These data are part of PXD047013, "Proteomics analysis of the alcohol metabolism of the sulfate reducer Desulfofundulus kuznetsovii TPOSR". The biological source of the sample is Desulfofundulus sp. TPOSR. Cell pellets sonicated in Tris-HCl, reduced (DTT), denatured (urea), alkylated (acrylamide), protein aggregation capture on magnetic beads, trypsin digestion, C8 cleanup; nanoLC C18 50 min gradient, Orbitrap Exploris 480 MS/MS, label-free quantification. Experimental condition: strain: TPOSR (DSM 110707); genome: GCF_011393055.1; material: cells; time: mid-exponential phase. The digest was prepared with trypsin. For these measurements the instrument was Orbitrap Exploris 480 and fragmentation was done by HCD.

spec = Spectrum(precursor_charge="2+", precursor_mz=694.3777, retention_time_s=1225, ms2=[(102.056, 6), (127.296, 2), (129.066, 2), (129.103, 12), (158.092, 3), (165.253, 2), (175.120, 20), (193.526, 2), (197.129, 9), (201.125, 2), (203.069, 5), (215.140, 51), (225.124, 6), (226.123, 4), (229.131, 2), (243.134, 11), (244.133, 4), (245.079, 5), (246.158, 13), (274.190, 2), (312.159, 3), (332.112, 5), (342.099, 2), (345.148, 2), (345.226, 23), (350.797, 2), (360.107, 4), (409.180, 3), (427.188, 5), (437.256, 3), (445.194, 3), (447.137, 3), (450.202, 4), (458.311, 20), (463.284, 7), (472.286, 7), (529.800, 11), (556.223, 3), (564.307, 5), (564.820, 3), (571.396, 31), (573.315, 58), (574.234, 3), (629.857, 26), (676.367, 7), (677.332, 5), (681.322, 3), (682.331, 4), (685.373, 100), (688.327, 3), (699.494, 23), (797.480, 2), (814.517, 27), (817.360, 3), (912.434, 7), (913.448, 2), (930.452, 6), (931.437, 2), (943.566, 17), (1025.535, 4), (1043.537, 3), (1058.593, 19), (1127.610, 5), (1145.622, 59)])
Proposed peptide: ELSDEDKLIVAR, 0.99
Precursor mass error: +3.9 ppm | Intensity explained: 89% | Measured neutral mass: 1386.741 Da | Cleavage: one end was not made by the enzyme
Annotated peaks:
a1	102.056
y1-NH3	158.092
y1	175.120
internal-LS	201.125
internal-SD	203.069
a2	215.140
b2-H2O	225.124
y2-NH3	229.131
b2	243.134
internal-DK	244.133
internal-DE	245.079
y2	246.158
b3-H2O	312.159
internal-SDE	332.112
y3	345.226
internal-DED	360.107
b7^2	409.180
b4-H2O	427.188
b4	445.194
internal-SDED	447.137
y4	458.311
y8-H2O^2	463.284
y8^2	472.286
y9^2	529.800
b5-H2O	556.223
y10-H2O^2	564.307
y5	571.396
y10^2	573.315
b5	574.234
y11^2	629.857
p-H2O^2	685.373
y6	699.494
y7-NH3	797.480
y7	814.517
b7	817.360
b8-H2O	912.434
b8	930.452
y8	943.566
b9-H2O	1025.535
b9	1043.537
y9	1058.593
y10-H2O	1127.610
y10	1145.622